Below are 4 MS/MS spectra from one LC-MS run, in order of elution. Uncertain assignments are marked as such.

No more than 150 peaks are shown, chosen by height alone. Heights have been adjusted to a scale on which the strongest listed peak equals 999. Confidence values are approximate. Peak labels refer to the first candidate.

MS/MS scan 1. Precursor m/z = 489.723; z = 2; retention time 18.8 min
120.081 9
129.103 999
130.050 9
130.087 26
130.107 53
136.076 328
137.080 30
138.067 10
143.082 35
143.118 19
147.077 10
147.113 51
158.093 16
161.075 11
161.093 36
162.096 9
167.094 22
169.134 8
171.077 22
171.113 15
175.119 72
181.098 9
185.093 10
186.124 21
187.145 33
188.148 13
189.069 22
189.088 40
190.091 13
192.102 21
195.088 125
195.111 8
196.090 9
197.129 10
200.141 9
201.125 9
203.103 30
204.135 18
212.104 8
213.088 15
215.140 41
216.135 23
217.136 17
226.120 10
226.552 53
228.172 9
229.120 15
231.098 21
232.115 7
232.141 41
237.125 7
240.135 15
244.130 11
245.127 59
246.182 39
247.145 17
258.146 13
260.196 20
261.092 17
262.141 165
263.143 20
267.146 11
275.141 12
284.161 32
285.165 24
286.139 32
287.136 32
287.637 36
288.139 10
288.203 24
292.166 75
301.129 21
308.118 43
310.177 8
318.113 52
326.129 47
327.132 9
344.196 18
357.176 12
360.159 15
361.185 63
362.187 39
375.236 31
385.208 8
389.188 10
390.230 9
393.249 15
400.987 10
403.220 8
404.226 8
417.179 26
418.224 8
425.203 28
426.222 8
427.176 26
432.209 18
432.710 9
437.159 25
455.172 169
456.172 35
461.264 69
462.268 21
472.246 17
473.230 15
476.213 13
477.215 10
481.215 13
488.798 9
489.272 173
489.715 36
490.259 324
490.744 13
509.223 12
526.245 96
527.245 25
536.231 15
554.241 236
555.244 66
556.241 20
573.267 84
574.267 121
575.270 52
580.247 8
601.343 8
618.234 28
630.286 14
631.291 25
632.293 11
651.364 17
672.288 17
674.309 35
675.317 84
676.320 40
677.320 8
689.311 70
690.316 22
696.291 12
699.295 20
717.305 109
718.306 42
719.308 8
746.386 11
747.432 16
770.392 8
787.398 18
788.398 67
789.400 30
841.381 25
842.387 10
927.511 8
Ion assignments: 262.141 = y2 | 425.203 = y3 | 841.381 = y7 | 195.088 = b2 | 326.129 = b3 | 455.172 = b4 | 554.241 = b5 | 717.305 = b6 | 244.130 = y2-H2O | 308.118 = b3-H2O | 437.159 = b4-H2O | 536.231 = b5-H2O | 699.295 = b6-H2O | 167.094 = a2 | 427.176 = a4 | 526.245 = a5 | 689.311 = a6 | 481.215 = precursor-NH3^2 | 318.113 = int GME | 360.159 = int MEV | 417.179 = int GMEV | 136.076 = Imm-Y | 137.080 = Imm-Y 13C | 196.090 = b2 13C | 263.143 = y2 13C | 327.132 = b3 13C | 456.172 = b4 13C | 527.245 = a5 13C | 555.244 = b5 13C | 690.316 = a6 13C | 718.306 = b6 13C | 719.308 = b6 13C2 | 842.387 = y7 13C
Best match: HGMEVYKD
Posterior probability: 99%
Alternative assignments: none
Elemental formula: C42H63N11O14S
Protein match: Aminomethyltransferase (gcvT, H9UCE8)

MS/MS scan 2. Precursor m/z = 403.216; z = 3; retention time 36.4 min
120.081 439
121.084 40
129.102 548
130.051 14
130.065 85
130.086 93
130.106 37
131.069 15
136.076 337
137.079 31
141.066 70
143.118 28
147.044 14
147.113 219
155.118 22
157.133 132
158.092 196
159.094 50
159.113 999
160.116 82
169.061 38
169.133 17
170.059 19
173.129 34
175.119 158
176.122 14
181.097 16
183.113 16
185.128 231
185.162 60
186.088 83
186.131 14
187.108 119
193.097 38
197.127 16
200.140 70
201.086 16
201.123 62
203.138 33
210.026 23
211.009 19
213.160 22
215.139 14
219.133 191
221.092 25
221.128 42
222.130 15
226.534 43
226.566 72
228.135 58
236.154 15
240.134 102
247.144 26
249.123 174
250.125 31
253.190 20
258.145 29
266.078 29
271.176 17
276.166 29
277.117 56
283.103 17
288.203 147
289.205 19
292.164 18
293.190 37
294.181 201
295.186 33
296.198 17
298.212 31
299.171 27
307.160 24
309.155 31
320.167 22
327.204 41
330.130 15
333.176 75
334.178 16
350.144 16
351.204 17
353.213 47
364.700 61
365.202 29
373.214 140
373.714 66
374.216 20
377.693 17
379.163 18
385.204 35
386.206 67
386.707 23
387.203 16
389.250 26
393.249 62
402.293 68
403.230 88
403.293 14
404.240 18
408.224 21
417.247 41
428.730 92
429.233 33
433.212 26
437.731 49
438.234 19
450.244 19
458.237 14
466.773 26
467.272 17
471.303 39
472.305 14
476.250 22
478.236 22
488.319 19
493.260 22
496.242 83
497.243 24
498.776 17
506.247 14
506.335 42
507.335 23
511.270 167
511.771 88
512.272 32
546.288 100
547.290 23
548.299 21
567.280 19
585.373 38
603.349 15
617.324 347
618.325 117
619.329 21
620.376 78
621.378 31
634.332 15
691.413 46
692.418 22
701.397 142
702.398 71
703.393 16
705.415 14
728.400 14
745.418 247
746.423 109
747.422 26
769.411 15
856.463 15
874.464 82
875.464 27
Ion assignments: 175.119 = y1 | 288.203 = y2 | 417.247 = y3 | 546.288 = y4 | 617.324 = y5 | 745.418 = y6 | 373.214 = y6^2 | 874.464 = y7 | 437.731 = y7^2 | 511.270 = y8^2 | 187.108 = b2 | 158.092 = y1-NH3 | 271.176 = y2-NH3 | 728.400 = y6-NH3 | 364.700 = y6-NH3^2 | 428.730 = y7-H2O^2 | 159.113 = a2 | 200.140 = int KA | 201.086 = int AE | 240.134 = int EK-H2O | 247.144 = int VF | 249.123 = int FE-CO | 258.145 = int EK | 277.117 = int FE | 330.130 = int AEE | 476.250 = int FEKA | 120.081 = Imm-F | 121.084 = Imm-F 13C | 159.094 = y1-NH3 13C | 160.116 = a2 13C | 176.122 = y1 13C | 250.125 = int FE-CO 13C | 289.205 = y2 13C | 365.202 = y6-NH3^2 13C | 373.714 = y6^2 13C | 374.216 = y6^2 13C2 | 429.233 = y7-H2O^2 13C | 438.234 = y7^2 13C | 511.771 = y8^2 13C | 512.272 = y8^2 13C2 | 547.290 = y4 13C | 618.325 = y5 13C | 619.329 = y5 13C2 | 746.423 = y6 13C | 747.422 = y6 13C2 | 875.464 = y7 13C
Best match: SVFEKAEEIR
Posterior probability: 99%
Alternative assignments: none
Elemental formula: C53H86N14O18
Protein match: CheY-like receiver domain-containing protein (Ferpe_1330, H9UD14)

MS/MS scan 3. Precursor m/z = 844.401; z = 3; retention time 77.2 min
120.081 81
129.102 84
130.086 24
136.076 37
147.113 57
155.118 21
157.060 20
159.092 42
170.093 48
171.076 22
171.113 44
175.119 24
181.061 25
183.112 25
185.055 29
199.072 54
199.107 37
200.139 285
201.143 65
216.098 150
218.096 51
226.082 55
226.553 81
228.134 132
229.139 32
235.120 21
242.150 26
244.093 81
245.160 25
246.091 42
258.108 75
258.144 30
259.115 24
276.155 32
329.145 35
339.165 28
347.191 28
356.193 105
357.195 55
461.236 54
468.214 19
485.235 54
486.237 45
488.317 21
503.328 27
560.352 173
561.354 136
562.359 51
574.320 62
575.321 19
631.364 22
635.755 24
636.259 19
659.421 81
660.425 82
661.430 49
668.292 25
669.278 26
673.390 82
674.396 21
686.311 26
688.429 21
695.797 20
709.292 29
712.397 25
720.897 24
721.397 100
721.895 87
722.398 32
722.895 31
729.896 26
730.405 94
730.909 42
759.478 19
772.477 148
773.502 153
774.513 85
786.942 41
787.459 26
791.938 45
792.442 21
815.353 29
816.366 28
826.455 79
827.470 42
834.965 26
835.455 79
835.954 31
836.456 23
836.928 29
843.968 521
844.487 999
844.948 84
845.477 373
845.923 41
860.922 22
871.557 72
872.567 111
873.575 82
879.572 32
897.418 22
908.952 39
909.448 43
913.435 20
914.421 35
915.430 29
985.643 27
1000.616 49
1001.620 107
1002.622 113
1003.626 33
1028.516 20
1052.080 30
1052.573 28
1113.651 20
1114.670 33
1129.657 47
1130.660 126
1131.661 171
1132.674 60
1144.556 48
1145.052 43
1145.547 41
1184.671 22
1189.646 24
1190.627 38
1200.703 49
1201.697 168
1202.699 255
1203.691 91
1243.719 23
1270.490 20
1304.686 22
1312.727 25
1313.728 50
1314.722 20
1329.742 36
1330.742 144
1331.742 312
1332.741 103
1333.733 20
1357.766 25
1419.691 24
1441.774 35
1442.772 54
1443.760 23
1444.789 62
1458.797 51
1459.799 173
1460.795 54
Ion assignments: 147.113 = y1 | 276.155 = y2 | 347.191 = y3 | 461.236 = y4 | 574.320 = y5 | 673.390 = y6 | 1304.686 = y12 | 908.952 = y16^2 | 1144.556 = y20^2 | 244.093 = b2 | 129.102 = y1-H2O | 130.086 = y1-NH3 | 258.144 = y2-H2O | 226.082 = b2-H2O | 216.098 = a2 | 120.081 = Imm-F | 136.076 = Imm-Y | 159.092 = Imm-W | 575.321 = y5 13C | 674.396 = y6 13C | 909.448 = y16^2 13C | 1145.052 = y20^2 13C | 1145.547 = y20^2 13C2
Best match: NEPTWSPHYDN[+0.9840]GNFVVVINAEK
Posterior probability: 75%
Alternative assignments: NEPTWSPHYDNGN[+0.9840]FVVVINAEK (confidence 25%)
The fragments leave the site open.
Protein match: Large ribosomal subunit protein uL13 (rplM, H9U9R4)

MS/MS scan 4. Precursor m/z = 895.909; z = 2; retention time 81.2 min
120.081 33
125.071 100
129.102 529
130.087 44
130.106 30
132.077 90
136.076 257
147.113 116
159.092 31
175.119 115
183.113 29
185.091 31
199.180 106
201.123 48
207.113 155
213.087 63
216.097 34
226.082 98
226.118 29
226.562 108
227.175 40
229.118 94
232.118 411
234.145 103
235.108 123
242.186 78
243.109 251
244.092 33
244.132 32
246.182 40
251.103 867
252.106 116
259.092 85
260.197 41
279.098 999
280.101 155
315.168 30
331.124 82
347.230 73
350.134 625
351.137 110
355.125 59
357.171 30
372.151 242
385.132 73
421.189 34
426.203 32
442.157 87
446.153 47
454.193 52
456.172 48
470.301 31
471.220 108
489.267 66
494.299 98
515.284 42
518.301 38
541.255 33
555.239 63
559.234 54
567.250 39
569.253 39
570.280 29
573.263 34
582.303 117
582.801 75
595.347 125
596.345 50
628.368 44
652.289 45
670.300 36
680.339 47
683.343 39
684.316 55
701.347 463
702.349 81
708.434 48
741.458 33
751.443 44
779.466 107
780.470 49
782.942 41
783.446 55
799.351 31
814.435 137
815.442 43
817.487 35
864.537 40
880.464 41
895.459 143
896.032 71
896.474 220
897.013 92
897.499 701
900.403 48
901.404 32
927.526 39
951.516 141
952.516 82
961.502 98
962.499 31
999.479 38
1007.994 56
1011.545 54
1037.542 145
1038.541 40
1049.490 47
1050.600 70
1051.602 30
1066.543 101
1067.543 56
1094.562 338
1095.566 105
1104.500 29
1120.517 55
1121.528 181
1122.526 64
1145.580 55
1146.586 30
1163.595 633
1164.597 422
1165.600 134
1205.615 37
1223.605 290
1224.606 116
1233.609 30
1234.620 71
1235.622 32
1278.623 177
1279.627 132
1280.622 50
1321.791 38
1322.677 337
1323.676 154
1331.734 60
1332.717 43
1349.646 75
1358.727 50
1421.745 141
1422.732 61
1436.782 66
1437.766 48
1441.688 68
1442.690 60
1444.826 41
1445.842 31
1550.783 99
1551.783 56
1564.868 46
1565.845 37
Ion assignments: 147.113 = y1 | 246.182 = y2 | 347.230 = y3 | 494.299 = y4 | 595.347 = y5 | 708.434 = y6 | 779.466 = y7 | 951.516 = y9 | 1066.543 = y10 | 1163.595 = y11 | 582.303 = y11^2 | 1278.623 = y12 | 1441.688 = y13 | 279.098 = b2 | 350.134 = b3 | 129.102 = y1-H2O | 130.087 = y1-NH3 | 1145.580 = y11-H2O | 251.103 = a2 | 244.092 = int GDA | 456.172 = int PDGDA | 569.253 = int PDGDAL | 120.081 = Imm-F | 136.076 = Imm-Y | 130.106 = y1-H2O 13C | 252.106 = a2 13C | 280.101 = b2 13C | 351.137 = b3 13C | 582.801 = y11^2 13C | 596.345 = y5 13C | 780.470 = y7 13C | 952.516 = y9 13C | 1067.543 = y10 13C | 1146.586 = y11-H2O 13C | 1164.597 = y11 13C | 1165.600 = y11 13C2 | 1279.627 = y12 13C | 1280.622 = y12 13C2 | 1442.690 = y13 13C
Best match: DYAYDPDGDALTFTVK
Posterior probability: 99%
Alternative assignments: none
Elemental formula: C81H115N17O29
Protein match: Uncharacterized protein (Ferpe_1343, H9UD27)

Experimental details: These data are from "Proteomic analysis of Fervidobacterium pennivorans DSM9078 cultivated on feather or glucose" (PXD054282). The analysed material came from Fervidobacterium pennivorans DSM 9078. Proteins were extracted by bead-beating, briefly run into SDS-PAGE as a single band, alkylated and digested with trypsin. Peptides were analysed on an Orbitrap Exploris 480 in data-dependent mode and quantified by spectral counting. The sample: strain: DSM 9078; genome: CP003260. The peptides result from digestion with trypsin. The measurements were made on Orbitrap Exploris 480.